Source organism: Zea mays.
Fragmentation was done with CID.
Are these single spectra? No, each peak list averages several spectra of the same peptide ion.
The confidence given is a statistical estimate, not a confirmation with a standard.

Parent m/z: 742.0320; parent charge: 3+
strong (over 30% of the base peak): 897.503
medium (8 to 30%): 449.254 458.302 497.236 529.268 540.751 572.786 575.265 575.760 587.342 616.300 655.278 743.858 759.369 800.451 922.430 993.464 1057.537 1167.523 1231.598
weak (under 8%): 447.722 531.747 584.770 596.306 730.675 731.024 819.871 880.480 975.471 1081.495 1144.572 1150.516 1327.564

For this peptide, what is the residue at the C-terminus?
Arginine [R].

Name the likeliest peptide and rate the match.
- DLRPNYYASSC[Carbamidomethyl]PNVEAIVR (99%)

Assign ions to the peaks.
y8 at 897.503, y8²⁺ at 449.254, y5 at 587.342, b9²⁺ at 540.751, y9²⁺ at 529.268, b6 at 759.369, b7 at 922.430, b8²⁺ at 497.236, b10-NH3²⁺ at 575.760, b8 at 993.464, b10-H2O²⁺ at 575.265, y9 at 1057.537, b10 at 1167.523, y7 at 800.451, y10²⁺ at 572.786, b11-H2O²⁺ at 655.278, y4 at 458.302, y11²⁺ at 616.300, y11 at 1231.598, b9-H2O²⁺ at 531.747, b11 at 1327.564, b5 at 596.306, y10 at 1144.572, y8-NH3 at 880.480

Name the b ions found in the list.
b5, b6, b7, b8, b9, b10 and b11.

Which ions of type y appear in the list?
y4, y5, y7, y8, y9, y10 and y11.